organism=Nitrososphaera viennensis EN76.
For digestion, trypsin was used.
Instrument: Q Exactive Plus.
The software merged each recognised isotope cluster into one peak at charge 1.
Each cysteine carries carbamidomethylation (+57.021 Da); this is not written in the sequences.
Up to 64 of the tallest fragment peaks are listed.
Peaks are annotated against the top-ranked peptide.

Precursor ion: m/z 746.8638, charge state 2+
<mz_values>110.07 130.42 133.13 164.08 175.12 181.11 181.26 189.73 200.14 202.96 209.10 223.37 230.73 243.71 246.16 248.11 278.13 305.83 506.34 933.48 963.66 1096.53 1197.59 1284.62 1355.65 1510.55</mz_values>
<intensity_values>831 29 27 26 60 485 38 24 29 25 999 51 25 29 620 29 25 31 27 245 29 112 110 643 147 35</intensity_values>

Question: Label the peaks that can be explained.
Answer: y1 = 175.12 | y2 = 246.16 | y9 = 933.48 | y10 = 1096.53 | y11 = 1197.59 | y12 = 1284.62 | y13 = 1355.65 | b2 = 209.10 | b3-H2O = 278.13 | a2 = 181.11 | imm H = 110.07

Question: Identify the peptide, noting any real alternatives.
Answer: HASTYGMATLVDAR
Reliability: 99%